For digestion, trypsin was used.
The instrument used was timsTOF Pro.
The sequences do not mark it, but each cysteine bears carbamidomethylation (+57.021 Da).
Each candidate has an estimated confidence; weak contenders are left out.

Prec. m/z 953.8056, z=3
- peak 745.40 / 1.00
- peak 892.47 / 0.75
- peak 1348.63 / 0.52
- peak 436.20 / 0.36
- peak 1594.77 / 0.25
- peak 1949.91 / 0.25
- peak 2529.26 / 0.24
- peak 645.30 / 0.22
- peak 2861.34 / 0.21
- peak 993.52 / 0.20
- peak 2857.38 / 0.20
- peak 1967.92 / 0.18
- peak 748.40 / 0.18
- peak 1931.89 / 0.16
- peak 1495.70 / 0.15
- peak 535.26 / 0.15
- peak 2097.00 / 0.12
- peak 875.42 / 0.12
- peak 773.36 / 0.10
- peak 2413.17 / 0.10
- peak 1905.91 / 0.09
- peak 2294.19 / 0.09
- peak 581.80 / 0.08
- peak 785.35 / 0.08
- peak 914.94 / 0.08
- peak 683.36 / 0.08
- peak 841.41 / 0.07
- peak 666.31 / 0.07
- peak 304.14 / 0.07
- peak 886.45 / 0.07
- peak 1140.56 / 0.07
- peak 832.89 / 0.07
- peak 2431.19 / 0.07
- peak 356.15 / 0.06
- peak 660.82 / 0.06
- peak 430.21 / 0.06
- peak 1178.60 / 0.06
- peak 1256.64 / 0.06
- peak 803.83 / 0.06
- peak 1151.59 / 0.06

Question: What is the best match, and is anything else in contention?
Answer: AVCVGGTQLNSNFFVSGQTFPLVTCR [99%]

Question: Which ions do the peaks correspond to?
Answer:
430.21	b4
436.20	y3
535.26	y4
645.30	b7
745.40	y6
773.36	b8
886.45	b9
892.47	y7
993.52	y8
1178.60	y10
1348.63	b13
1495.70	b14
1594.77	b15
1949.91	b19-H2O
1967.92	b19
2097.00	b20-H2O
2413.17	y22-NH3
2529.26	y23

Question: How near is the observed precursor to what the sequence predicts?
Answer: The mass error is +3.7 ppm, as the calculated m/z is 953.8021.

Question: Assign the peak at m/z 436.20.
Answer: m/z 436.20 is identified as y3, representing the last 3 residues (TCR), charge 1+.

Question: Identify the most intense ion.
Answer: The identity of the m/z 745.40 peak is y6: the last 6 residues (PLVTCR), charge 1+.